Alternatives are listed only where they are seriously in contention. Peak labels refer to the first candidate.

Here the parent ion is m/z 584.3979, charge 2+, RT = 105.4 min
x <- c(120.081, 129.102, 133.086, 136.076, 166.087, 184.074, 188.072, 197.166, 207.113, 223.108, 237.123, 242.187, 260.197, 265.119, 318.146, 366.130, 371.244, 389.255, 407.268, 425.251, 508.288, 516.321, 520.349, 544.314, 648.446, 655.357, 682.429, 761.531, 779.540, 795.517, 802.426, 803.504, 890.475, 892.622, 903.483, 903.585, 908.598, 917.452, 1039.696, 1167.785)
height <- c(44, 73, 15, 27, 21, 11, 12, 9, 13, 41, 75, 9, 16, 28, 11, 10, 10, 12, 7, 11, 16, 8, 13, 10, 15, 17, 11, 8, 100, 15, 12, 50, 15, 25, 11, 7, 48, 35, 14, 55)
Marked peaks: y2 +KL (260.20); y7 (779.54); y8 +L (892.62); y9 +F (1039.70); y9(2+) (520.35); b3 +KFL (389.26); b6 +PPV (682.43); b7 +L (795.52); b8 +L (908.60); y2-H2O (242.19); b3-H2O (371.24); precursor (1167.79); int LPPV (407.27); int PPVLLK (648.45); F immonium (120.08)
Ranked matches:
1. KFLPPVLLKL - 99%
Formula: C60H102N12O11; Monoisotopic mass: 1166.7791 Da; Error: +1.8 ppm; Intensity explained: 42%; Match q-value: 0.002; Taxon: Homo sapiens; Residues whose order the peaks leave open: P4-V6, K9-L10

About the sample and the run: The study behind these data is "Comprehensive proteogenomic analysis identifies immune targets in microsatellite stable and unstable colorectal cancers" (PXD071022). organism=Homo sapiens. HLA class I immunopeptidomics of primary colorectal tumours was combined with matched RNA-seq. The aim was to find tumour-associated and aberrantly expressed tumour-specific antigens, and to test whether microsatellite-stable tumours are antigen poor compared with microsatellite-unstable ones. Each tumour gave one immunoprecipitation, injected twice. Sample details: material: primary tumor tissue (sigmoid colon); clinical group: colon adenocarcinoma; extract: HLA class I peptides (W6/32 immunoprecipitation). Measurement was carried out with no protease digestion. Source instrument: Orbitrap Ascend.